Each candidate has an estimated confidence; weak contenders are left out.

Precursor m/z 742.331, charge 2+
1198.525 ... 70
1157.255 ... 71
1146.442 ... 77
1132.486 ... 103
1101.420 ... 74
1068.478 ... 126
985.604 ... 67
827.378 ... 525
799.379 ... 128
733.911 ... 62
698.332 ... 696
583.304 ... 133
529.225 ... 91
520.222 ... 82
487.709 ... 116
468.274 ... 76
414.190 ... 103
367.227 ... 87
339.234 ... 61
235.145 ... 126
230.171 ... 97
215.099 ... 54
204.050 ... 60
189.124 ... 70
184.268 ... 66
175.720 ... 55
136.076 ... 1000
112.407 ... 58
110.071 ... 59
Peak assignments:
y2 189.124
b1 367.227
b2 468.274
b3 583.304
b4 698.332
b5 827.378
b5++ 414.190
b6++ 487.709
b8 1132.486
b7-H2O++ 529.225
b8-CH4SO 1068.478
a1 339.234
a5 799.379
imm H 110.071
imm Y 136.076
whole tag 230.171
Likeliest peptide: [+229.1629]-HTDDEM[+15.9949]TGYVA (confident, 99%)
Elemental formula: C59[13C]4H95N14[15N]O24S
Calculated monoisotopic mass: 1482.6500 Da
Explained intensity: 79%
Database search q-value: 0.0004
Taxon: Homo sapiens
Measured neutral mass: 1482.647 Da
Peptide ends: one end was not made by the enzyme

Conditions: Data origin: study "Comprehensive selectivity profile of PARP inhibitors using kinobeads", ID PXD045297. Derived from Homo sapiens. Sample conditions: material: lysate mix of HEK293, K-562, HepG2 cells and placenta; method: kinobeads pull-down, TMT labelled. Enzyme used for proteolysis: trypsin.